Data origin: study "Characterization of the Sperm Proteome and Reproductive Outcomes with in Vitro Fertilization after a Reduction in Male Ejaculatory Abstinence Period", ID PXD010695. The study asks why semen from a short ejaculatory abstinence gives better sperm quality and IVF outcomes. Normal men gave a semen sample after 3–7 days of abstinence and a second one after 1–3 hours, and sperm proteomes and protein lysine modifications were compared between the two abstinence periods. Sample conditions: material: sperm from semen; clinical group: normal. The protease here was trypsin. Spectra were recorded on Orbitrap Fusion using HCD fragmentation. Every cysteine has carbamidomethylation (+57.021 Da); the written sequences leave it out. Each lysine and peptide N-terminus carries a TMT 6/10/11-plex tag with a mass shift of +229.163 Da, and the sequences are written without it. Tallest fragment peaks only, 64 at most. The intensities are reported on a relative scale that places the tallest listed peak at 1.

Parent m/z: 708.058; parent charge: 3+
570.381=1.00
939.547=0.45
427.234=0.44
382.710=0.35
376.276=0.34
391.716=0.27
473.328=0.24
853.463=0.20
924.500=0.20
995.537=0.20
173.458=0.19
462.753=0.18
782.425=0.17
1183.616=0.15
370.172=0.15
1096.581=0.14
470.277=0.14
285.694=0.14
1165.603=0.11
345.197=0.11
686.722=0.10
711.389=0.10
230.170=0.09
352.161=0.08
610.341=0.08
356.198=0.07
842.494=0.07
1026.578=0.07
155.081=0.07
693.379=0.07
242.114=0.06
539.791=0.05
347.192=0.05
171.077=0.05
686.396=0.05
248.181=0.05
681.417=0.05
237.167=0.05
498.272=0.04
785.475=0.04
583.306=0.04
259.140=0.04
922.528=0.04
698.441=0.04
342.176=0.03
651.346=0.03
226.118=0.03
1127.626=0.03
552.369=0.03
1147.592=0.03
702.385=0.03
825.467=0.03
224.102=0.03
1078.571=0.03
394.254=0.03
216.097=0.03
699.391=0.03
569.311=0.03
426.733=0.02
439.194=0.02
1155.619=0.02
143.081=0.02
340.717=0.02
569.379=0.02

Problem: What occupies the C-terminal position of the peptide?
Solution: K = lysine.

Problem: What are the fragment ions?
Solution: 143.081 [internal AA], 155.081 [internal PG], 216.097 [internal SQ], 224.102 [internal SPG-H2O], 226.118 [internal QP], 230.170 [intact tag], 237.167 [y2^2+], 242.114 [internal SPG], 285.694 [y3^2+], 345.197 [b1], 370.172 [internal PGSQ], 376.276 [y1], 470.277 [y7^2+], 473.328 [y2], 552.369 [y3-H2O], 570.381 [y3], 610.341 [b4], 681.417 [y4-NH3], 693.379 [b5-H2O], 698.441 [y4], 702.385 [p-NH3^3+], 711.389 [b5], 782.425 [b6], 785.475 [y5], 825.467 [y6-NH3], 842.494 [y6], 853.463 [b7], 922.528 [y7-NH3], 924.500 [b8], 939.547 [y7], 995.537 [b9], 1026.578 [y8], 1078.571 [b10-H2O], 1096.581 [b10], 1127.626 [y9], 1155.619 [a11], 1165.603 [b11-H2O], 1183.616 [b11]

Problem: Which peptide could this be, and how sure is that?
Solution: DPPATAAAATSPGSQPPK
Confidence: 99%